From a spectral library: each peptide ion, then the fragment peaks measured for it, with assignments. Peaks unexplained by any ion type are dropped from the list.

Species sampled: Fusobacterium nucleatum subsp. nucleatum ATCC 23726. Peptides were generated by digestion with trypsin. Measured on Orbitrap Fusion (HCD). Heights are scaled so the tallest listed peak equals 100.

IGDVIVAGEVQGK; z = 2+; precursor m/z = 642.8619
(129.102; 17) "y1-18";
(130.086; 5) "y1-17";
(143.118; 4) "a2";
(147.113; 8) "y1";
(171.113; 12) "b2";
(185.165; 11) "int(VI-28)";
(187.072; 6) "int(GE)";
(187.108; 19) "y2-17";
(204.135; 19) "y2";
(213.160; 17) "int(VI)";
(215.103; 5) "int(DV)";
(228.135; 13) "int(VQ)";
(258.109; 15) "int(AGE)";
(272.125; 28) "int(GDV)";
(286.140; 100) "b3";
(312.229; 4) "int(VIV)";
(314.183; 17) "y3-18";
(315.167; 26) "y3-17";
(328.188; 7) "int(DVI)";
(332.193; 32) "y3";
(339.167; 5) "int(EVQ-18)";
(357.177; 25) "int(EVQ)";
(357.214; 53) "a4";
(385.209; 43) "b4";
(431.262; 26) "y4";
(470.298; 10) "a5";
(498.293; 8) "b5";
(560.305; 5) "y5";
(617.327; 37) "y6";
(688.364; 57) "y7";
(787.432; 58) "y8";
(900.517; 30) "y9";
(999.585; 4) "y10";
(1171.630; 8) "y12"
Estimated confidence: 0.99

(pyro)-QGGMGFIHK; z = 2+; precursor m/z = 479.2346
(104.053; 63) "immonium M";
(110.072; 97) "immonium H";
(120.081; 17) "immonium F";
(129.103; 68) "y1-18";
(130.087; 39) "y1-17";
(141.066; 10) "a2";
(147.113; 57) "y1";
(169.061; 23) "b2";
(198.088; 10) "a3";
(223.156; 9) "int(IH-28)";
(251.151; 29) "int(IH)";
(266.162; 59) "y2-18";
(284.173; 100) "y2";
(357.124; 33) "b4";
(386.150; 9) "a5";
(397.257; 24) "y3";
(398.218; 11) "int(FIH)";
(414.145; 55) "b5";
(455.241; 24) "int(GFIH)";
(544.326; 12) "y4";
(601.347; 73) "y5"
Estimated confidence: 0.99